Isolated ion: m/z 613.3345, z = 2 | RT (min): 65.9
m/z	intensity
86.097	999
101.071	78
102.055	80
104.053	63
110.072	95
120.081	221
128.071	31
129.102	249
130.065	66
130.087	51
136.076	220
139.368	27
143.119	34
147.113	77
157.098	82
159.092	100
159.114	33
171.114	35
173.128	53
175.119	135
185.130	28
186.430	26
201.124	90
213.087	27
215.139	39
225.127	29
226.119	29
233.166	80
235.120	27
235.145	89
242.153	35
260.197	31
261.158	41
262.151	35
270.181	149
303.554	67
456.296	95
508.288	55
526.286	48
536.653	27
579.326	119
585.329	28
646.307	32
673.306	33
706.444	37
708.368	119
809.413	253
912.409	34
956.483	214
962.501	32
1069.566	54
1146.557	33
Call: GVIFTEAFVSR
ID confidence: very strong, 99%
Not ruled out: none
Modifications: none
Calculated mass: 1224.6503 Da
Error: +3.4 ppm
Bond coverage: 8 of 10
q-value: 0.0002
Taxon: Bos taurus
Measured neutral mass: 1224.654 Da
Residues the ladder does not order: G1-V2, F8-V9
Explained peaks: [(86.10, "imm. L/I"), (102.06, "imm. E"), (120.08, "imm. F"), (129.10, "a2"), (157.10, "b2"), (175.12, "y1"), (233.17, "IF-CO internal"), (261.16, "IF internal"), (262.15, "y2"), (270.18, "b3"), (508.29, "y4"), (526.29, "y9-H2O++"), (579.33, "y5"), (708.37, "y6"), (809.41, "y7"), (956.48, "y8"), (1069.57, "y9")]

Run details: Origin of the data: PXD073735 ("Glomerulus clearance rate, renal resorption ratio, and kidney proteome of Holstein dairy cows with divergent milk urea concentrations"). Species sampled: Bos taurus. Sample details: strain: German Holstein; material: kidney cortex and medulla; medium: total mixed ration, 15% crude protein. The proteins underwent trypsin digestion. Measurements were performed with Q Exactive HF as the instrument.